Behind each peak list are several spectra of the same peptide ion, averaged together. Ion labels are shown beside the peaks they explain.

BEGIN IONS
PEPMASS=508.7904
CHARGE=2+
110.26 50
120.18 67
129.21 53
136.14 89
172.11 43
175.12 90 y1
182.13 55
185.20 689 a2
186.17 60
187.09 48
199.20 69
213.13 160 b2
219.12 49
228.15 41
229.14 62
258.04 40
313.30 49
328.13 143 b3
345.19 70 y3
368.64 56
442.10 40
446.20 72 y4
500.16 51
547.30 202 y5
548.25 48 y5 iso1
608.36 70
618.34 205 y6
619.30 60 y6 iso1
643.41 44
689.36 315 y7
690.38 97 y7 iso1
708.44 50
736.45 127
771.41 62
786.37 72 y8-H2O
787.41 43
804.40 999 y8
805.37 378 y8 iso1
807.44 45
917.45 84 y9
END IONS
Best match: VIDAATTLGR (0.99)
Molecular formula: C43H77N13O15
Backbone bonds with an ion: 8 of 9
Order not shown by the fragments: L8-G9

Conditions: Species sampled: Zea mays. Fragmentation was carried out by HCD. MS2 resolution: low (0.5 m/z tolerance).